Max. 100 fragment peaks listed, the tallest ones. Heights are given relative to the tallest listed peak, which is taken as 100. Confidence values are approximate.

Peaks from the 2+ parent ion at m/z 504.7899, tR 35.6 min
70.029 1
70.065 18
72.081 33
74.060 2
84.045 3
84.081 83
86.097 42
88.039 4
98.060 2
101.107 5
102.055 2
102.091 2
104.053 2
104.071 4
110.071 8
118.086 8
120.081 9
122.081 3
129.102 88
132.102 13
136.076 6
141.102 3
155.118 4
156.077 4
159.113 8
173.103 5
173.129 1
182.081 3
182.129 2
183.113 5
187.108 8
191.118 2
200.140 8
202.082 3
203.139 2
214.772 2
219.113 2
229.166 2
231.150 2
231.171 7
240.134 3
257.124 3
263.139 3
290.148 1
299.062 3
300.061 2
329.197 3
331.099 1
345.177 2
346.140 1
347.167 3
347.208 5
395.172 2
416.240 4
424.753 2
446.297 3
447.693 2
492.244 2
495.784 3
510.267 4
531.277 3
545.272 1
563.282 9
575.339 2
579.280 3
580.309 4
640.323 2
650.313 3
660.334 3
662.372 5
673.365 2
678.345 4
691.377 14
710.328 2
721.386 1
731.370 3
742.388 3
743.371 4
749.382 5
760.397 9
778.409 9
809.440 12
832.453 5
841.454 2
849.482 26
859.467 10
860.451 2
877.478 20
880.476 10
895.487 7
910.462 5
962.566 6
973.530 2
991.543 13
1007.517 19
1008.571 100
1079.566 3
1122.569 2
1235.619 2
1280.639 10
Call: KAFSEKSVL
ID confidence: very high
Modified residues: none
Formula: C46H77N11O14
Monoisotopic mass: 1007.5651 Da
Bond coverage: 8 of 8
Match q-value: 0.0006
Protein match: Zinc finger protein 782 (ZNF782, Q6ZMW2)
Location: 625-633
Taxon: Homo sapiens
Observed mass: 1007.565 Da
Order not fixed by the main ion series: none
Identified fragments:
- 132.102: y1
- 231.171: y2
- 446.297: y4
- 575.339: y5
- 662.372: y6
- 809.440: y7
- 880.476: y8
- 200.140: b2
- 347.208: b3
- 563.282: b5
- 691.377: b6
- 778.409: b7
- 877.478: b8
- 182.129: b2-H2O
- 183.113: b2-NH3
- 329.197: b3-H2O
- 545.272: b5-H2O
- 673.365: b6-H2O
- 760.397: b7-H2O
- 859.467: b8-H2O
- 860.451: b8-NH3
- 101.107: a1
- 849.482: a8
- 495.784: p-H2O++
- 1008.571: p
- 345.177: internal SEK
- 492.244: internal FSEK
- 72.081: immonium V
- 84.045: immonium E-H2O
- 84.081: immonium K-NH3
- 86.097: immonium L/I
- 102.055: immonium E
- 120.081: immonium F

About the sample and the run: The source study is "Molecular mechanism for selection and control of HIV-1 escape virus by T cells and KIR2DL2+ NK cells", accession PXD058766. The study's record names Homo sapiens and Human immunodeficiency virus 1. Conditions of this sample: strain: CD4.221-C*12:02; material: B lymphoblastoid cells; treatment: HIV-1 NL4-3 PolV472A infection; genotype: virus Pol V472A mutant; time: 3 days post infection; extract: HLA class I peptides (W6/32 immunoprecipitation); fraction: odd fraction pool. Take into account that no protease digestion was applied to these peptides. Instrument used: Q Exactive HF.